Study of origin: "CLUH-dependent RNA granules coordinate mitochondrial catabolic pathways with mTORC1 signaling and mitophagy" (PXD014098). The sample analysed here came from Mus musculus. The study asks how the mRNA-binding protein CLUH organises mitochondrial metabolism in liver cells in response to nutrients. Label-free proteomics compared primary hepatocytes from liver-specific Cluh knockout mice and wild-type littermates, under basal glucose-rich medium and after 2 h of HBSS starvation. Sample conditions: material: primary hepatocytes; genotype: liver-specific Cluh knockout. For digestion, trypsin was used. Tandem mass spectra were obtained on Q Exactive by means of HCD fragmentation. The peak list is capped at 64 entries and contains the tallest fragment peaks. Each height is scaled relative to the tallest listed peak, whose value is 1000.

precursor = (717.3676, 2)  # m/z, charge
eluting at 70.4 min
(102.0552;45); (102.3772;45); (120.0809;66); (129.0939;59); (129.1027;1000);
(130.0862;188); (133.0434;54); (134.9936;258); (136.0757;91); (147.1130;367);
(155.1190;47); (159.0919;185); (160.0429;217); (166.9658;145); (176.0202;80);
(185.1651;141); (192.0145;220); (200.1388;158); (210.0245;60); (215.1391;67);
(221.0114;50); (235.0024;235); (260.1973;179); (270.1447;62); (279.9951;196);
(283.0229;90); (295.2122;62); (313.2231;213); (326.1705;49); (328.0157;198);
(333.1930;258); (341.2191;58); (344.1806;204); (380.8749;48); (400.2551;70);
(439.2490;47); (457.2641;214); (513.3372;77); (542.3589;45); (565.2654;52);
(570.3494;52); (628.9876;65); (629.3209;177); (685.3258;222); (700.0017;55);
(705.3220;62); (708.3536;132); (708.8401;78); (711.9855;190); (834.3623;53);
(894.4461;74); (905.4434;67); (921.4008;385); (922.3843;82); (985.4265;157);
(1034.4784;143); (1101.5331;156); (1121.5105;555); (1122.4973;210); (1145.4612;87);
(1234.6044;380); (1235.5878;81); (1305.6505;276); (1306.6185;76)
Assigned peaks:
102.0552 imm(E)
129.1027 y1-H2O
130.0862 y1-NH3
147.1130 y1
159.0919 imm(W)
200.1388 b2
295.2122 b3-H2O
313.2231 b3
333.1930 y2
400.2551 b4
513.3372 b5
705.3220 y5
708.3536 p-H2O^2+
834.3623 y6
921.4008 y7
1034.4784 y8
1101.5331 b10
1121.5105 y9
1234.6044 y10
1305.6505 y11
Interpretation: KAISISENEEWK - 99%
Formula: C63H100N16O22; Precursor mass error: +0.6 ppm; Protein: Cytochrome P450 3A13 (Cyp3a13, Q64464); Position in protein: 116-127